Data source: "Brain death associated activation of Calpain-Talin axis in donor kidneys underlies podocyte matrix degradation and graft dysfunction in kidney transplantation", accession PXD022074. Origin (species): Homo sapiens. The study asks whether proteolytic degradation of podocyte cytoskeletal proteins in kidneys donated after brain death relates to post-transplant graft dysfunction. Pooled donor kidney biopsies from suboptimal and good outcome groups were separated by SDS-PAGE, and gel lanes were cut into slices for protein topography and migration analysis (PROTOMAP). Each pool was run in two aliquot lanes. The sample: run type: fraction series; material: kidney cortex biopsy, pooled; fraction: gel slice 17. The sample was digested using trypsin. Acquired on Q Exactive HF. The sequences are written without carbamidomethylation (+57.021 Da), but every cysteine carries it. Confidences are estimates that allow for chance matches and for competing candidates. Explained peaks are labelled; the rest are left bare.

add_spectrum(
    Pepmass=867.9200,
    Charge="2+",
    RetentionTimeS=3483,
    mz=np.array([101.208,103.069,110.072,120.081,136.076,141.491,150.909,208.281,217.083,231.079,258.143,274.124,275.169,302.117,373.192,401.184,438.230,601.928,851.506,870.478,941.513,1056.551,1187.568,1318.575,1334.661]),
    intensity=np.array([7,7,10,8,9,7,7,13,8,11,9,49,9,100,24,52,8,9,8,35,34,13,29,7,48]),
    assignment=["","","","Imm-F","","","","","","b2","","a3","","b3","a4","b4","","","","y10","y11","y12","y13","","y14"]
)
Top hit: [Delta:H(2)C(2)]-M[Oxidation]GAVFMDAPVSGGVGAAR - 0.40
Precursor neutral mass: 1733.825 Da